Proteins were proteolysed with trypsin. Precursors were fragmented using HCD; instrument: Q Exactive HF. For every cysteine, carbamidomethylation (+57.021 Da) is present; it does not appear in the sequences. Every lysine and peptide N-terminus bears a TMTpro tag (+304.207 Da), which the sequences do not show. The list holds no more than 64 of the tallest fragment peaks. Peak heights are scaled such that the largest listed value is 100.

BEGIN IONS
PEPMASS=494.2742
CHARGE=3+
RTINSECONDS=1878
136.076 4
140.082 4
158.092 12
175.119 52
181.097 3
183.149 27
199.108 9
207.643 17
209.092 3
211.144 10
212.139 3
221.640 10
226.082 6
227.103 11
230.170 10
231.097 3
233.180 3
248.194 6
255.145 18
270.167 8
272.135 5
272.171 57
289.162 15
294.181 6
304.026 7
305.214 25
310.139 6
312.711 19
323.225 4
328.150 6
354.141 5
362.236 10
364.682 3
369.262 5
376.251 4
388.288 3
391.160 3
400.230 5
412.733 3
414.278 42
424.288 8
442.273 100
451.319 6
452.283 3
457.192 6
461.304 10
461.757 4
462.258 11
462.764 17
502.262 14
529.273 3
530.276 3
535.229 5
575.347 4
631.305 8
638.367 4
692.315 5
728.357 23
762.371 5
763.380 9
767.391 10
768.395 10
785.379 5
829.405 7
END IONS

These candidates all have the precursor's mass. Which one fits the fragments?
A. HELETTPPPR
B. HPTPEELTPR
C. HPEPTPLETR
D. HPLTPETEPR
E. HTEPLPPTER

D fits best. Matching the b and y ions to the spectrum gives 4 for A, 5 for B, 4 for C, 10 for D and 4 for E.

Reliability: 0.99
Peak identities:
- b1, 442.273
- y2, 272.171
- y1, 175.119
- a1, 414.278
- int(PL-CO), 183.149
- intact tag, 305.214
- y6, 728.357
- y2-NH3, 255.145
- y4, 502.262
- y1-NH3, 158.092
- int(PE), 227.103
- int(PL), 211.144
- b1^2, 221.640
- int(TP), 199.108
- b2^2, 270.167
- y5, 631.305
- y7, 829.405
- int(TPE), 328.150
- int(TPE-H2O), 310.139
- int(PETE), 457.192
- int(TP-H2O), 181.097
- y6^2, 364.682
- int(ET), 231.097
- int(PE-H2O), 209.092